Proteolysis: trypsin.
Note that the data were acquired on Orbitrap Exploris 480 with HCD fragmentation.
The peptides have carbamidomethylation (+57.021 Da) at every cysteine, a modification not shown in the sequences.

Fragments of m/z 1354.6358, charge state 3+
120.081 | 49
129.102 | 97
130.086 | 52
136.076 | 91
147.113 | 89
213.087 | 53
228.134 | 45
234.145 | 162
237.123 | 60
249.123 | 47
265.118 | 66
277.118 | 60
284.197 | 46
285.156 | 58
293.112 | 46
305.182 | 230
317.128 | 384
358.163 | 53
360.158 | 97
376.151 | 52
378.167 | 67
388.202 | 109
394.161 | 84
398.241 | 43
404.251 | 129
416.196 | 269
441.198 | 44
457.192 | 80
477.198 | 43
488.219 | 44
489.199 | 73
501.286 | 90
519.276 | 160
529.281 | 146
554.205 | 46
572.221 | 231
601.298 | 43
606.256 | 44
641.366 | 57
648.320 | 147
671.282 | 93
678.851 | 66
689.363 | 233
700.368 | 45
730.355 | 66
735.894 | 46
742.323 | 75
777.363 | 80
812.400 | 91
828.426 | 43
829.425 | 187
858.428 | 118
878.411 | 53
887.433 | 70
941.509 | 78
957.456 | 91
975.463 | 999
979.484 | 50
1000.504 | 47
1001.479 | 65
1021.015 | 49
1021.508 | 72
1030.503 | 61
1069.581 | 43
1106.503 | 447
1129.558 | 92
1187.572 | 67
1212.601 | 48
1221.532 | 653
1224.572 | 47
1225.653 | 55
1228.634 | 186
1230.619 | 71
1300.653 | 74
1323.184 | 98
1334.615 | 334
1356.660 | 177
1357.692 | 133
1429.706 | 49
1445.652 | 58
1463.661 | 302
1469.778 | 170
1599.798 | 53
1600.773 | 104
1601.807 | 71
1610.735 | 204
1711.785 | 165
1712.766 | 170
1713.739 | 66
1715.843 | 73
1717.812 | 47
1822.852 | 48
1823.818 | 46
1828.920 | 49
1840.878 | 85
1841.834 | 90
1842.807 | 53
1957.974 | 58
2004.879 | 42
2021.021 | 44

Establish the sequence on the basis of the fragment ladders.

The precursor m/z of 1354.6358 at charge 3+ translates to a neutral mass of 4060.886 Da.

Reading from the C-terminal end, the y series starts at water plus a proton (19.018):
y1 147.113: +128.095 = K
y2 234.145: +87.032 = S
y3 305.182: +71.037 = A
y4 404.251: +99.069 = V
y5 519.276: +115.025 = D
y6 648.320: +129.044 = E
y7 777.363: +129.043 = E
y8 878.411: +101.048 = T
y9 975.463: +97.052 = P
y10 1106.503: +131.040 = M
y11 1221.532: +115.029 = D
y12 1334.615: +113.083 = L/I
y13 1463.661: +129.046 = E
y14 1610.735: +147.074 = F
y15 1711.785: +101.050 = T
What is left from the last y ion to MH+: 2350.11 = a gap, left open

The b series goes from the N-terminus, and its starting value is a proton (1.007):
b? 317.128: +316.121 = perhaps C(+57.02) + R (order unknown)
b? 416.196: +99.068 = V
b? 529.281: +113.085 = L/I
b? 730.355: +201.074 = perhaps N + S (order unknown)
b? 829.425: +99.070 = V
b? 1001.479: +172.054 = perhaps D + G (order unknown)
b? 1129.558: +128.079 = K
b? 1228.634: +99.076 = V
b? 1469.778: +241.144 = perhaps L/I + Q (order unknown)
b? 1715.843: +246.065 = perhaps D + M (order unknown)
b? 1828.920: +113.077 = L/I
b? 1957.974: +129.054 = E

Between the cleavages of b 1957.974 and y 1711.785, by the precursor mass: 393.14 = a gap, left open

These singly charged ions give only part of the sequence: <316.121>VL<201.074>V<172.054>KV<241.144><246.065>LE<393.14>TFELDMPTEEDVASK. Any L could be I.

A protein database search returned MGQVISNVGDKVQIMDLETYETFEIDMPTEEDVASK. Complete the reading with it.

316.121 Da is MGQ, whose residues add up to 316.121.
201.074 Da is SN, whose residues add up to 201.075.
172.054 Da is GD, whose residues add up to 172.048.
241.144 Da is QI, whose residues add up to 241.143.
246.065 Da is MD, whose residues add up to 246.067.
393.14 Da is TYE, whose residues add up to 393.154.
The peptide's calculated mass is 4060.884 Da.

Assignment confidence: very strong
Explained peaks:
- y1, 147.113
- y2, 234.145
- y3, 305.182
- y4, 404.251
- y5, 519.276
- y6, 648.320
- y7, 777.363
- y8, 878.411
- y9, 975.463
- y10, 1106.503
- y11, 1221.532
- y12, 1334.615
- y13, 1463.661
- y14, 1610.735
- y15, 1711.785
- b3, 317.128
- b4, 416.196
- b5, 529.281
- b7, 730.355
- b8, 829.425
- b10, 1001.479
- b11, 1129.558
- b12, 1228.634
- b13^2, 678.851
- b14, 1469.778
- b16, 1715.843
- b16^2, 858.428
- b17, 1828.920
- b18, 1957.974
- b18^2, 979.484
- y1-H2O, 129.102
- y1-NH3, 130.086
- y9-H2O, 957.456
- y13-H2O, 1445.652
- b8-NH3, 812.400
- b19-H2O^2, 1021.015
- b19-NH3^2, 1021.508
- a4, 388.202
- a5, 501.286
- QV internal, 228.134
- TY-CO internal, 237.123
- TF internal, 249.123
- TY internal, 265.118
- FE internal, 277.118
- GQV internal, 285.156
- YE internal, 293.112
- DLE internal, 358.163
- IMD internal, 360.158
- ETY-H2O internal, 376.151
- ETF internal, 378.167
- ETY internal, 394.161
- GQVI internal, 398.241
- PTEE internal, 457.192
- QIMD internal, 488.219
- MDLE internal, 489.199
- PTEED internal, 572.221
- immonium F, 120.081
- immonium Y, 136.076